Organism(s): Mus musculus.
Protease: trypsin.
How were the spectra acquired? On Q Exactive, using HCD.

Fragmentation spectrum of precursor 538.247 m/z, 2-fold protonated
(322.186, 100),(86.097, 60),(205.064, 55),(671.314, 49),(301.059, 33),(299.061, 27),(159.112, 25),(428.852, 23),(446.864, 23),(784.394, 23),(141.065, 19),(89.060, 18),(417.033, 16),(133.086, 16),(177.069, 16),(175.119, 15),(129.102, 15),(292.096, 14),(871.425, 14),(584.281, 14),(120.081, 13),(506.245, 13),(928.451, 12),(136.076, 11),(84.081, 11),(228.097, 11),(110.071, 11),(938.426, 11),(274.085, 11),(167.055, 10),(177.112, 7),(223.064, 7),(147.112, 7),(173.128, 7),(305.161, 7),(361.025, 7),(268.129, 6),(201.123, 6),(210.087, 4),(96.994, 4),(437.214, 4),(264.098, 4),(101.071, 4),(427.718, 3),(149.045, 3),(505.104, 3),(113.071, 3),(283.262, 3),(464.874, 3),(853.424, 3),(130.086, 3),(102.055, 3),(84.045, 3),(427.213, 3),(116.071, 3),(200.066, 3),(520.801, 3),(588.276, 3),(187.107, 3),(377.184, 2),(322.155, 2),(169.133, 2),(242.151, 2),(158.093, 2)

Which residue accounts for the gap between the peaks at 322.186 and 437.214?
Gap of 115.028 observed, consistent with residue mass 115.027 for aspartate (D).

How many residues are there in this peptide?
Number of residues: 9.

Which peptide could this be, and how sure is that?
* M(ox)GSISFDFR [99%]

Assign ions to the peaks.
86.097,immonium L/I
120.081,immonium F
141.065,b2-64
158.093,y1-17
173.128,SI-28 internal
175.119,y1
177.069,a2
201.123,SI internal
205.064,b2
228.097,b3-64
264.098,a3
274.085,b3-18
292.096,b3
305.161,y2-17
322.186,y2
427.213,y7-18(2+)
437.214,y3
506.245,precursor-64(2+)
584.281,y4
671.314,y5
784.394,y6
853.424,y7-18
871.425,y7
928.451,y8

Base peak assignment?
The ion y2 gives the peak at m/z 322.186; it corresponds to the last 2 residues (FR), charge 1+.

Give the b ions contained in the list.
b2 and b3.

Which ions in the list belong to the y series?
y1, y2, y3, y4, y5, y6, y7 and y8.